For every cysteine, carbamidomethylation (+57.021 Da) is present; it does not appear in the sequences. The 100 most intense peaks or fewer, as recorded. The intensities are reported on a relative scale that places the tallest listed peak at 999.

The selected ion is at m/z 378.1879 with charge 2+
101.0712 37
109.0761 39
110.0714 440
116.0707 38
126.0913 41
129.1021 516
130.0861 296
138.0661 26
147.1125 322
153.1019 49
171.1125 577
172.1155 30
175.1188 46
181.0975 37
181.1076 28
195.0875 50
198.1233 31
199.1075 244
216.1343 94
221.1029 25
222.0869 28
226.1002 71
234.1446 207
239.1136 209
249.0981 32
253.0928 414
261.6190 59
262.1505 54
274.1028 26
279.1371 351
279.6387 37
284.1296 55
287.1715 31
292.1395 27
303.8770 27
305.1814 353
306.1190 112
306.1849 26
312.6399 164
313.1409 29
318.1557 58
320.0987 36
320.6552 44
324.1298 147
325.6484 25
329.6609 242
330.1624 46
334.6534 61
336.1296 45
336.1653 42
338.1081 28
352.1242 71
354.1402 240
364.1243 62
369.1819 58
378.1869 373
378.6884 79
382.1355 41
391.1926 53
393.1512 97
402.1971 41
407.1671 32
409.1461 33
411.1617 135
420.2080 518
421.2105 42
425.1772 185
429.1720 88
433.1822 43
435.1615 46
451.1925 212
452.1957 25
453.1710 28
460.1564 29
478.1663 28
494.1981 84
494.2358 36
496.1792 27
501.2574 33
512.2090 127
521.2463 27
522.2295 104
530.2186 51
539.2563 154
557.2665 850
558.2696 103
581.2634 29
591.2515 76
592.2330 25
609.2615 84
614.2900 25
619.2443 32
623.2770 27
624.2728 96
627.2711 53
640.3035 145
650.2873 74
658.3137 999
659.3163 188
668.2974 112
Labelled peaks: 147.1125 (y1), 234.1446 (y2), 305.1814 (y3), 354.1402 (b3), 451.1925 (b4), 226.1002 (b4++), 522.2295 (b5), 261.6190 (b5++), 609.2615 (b6), 129.1021 (y1-H2O), 130.0861 (y1-NH3), 216.1343 (y2-H2O), 287.1715 (y3-H2O), 249.0981 (b2-H2O), 336.1296 (b3-H2O), 433.1822 (b4-H2O), 591.2515 (b6-H2O), 239.1136 (a2), 494.2358 (a5), 581.2634 (a6), 369.1819 (precursor-H2O++), 378.1869 (precursor++), 110.0714 (imm(H)), 306.1849 (y3 M+1), 378.6884 (precursor++ M+1), 452.1957 (b4 M+1)
Best hit: HESPASK (prob. 85%)
Calculated mass: 754.3610 Da
Precursor error: +0.4 ppm
Cleavages seen: 4 of 6
Observed mass: 754.361 Da
Residues the ladder does not order: H1-S3

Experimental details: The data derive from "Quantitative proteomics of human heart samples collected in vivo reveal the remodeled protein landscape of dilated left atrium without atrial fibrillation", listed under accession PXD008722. Species: Homo sapiens. Digestion: trypsin. For these measurements the instrument was Q Exactive and fragmentation was done by HCD.